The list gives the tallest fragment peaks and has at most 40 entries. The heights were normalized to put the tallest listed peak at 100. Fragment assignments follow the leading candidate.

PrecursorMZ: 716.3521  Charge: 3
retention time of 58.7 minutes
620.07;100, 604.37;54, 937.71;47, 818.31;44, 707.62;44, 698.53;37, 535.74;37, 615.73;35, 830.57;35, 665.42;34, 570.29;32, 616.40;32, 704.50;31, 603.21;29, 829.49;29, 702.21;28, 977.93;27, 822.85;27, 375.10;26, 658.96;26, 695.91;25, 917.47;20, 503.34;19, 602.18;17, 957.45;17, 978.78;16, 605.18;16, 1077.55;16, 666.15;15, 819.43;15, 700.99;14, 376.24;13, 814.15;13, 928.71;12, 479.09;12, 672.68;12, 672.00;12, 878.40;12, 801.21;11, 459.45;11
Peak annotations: y3 = 375.10, y4 = 503.34, y5 = 604.37, y7 = 818.31, y8 = 917.47, y8^2 = 459.45, y9 = 1077.55, b5 = 957.45, b7^2 = 615.73, b8^2 = 665.42, b11^2 = 822.85, b13^2 = 937.71, b14-18^2 = 977.93, y5 iso1 = 605.18, y7 iso1 = 819.43
Putative peptide: (+229.16)-FYQC(+57.02)EIC(+57.02)VVDTQTVR (high)
Mods: a TMT 6/10/11-plex tag on the N-terminus, carbamidomethylation on C4 and carbamidomethylation on C7 | Error: -2.1 ppm | Backbone bonds with an ion: 8 of 14 | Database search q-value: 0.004

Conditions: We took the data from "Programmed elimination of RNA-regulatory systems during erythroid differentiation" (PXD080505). The study's record names Homo sapiens and Mus musculus. The sample: material: sorted blood reticulocytes; method: TMT multiplexed, SPS-MS3 with FAIMS; fraction: BPRP fraction 05. Enzymatic digestion was performed using trypsin. Frag. method: CID. Fragment tolerance: 0.5 m/z.